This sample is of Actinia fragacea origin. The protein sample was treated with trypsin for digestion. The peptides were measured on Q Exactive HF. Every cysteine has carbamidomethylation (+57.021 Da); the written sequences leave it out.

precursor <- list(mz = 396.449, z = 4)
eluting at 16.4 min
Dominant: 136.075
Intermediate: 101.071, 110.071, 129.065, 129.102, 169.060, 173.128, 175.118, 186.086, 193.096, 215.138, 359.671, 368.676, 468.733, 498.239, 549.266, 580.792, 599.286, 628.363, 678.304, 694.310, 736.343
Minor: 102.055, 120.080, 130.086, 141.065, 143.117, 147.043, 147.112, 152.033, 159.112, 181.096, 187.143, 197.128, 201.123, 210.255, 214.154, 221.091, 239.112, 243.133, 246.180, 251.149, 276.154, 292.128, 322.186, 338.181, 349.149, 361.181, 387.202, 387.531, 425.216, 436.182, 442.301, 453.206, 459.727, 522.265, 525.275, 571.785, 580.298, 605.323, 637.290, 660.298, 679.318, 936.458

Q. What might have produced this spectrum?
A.
1) GQGYQISIHTHGER (prob. 99%)

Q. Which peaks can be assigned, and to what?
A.
Imm-Q	101.07
Imm-E	102.06
Imm-H	110.07
Imm-Y	136.08
b2-17	169.06
internal-IS-28	173.13
y1	175.12
y3^2+	181.10
b2	186.09
internal-GY-28	193.10
internal-IS	201.12
internal-GY	221.09
internal-HT	239.11
internal-IH	251.15
internal-YQ	292.13
internal-SIH	338.18
internal-QGY	349.15
y6-18^2+	359.67
y3	361.18
y6^2+	368.68
y7^2+	425.22
y8-18^2+	459.73
y8^2+	468.73
y4	498.24
y9^2+	525.28
y10-18^2+	580.30
y10-17^2+	580.79
y5	599.29
y6	736.34
y8	936.46

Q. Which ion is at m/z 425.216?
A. Identity of m/z 425.216: y7^2+ - the last 7 residues (IHTHGER), charge 2+.

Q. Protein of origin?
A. Protein LONG AFTER FAR-RED 3-like (LOC116297301, A0A6P8I8H4, Actinia tenebrosa), residues 393 to 406.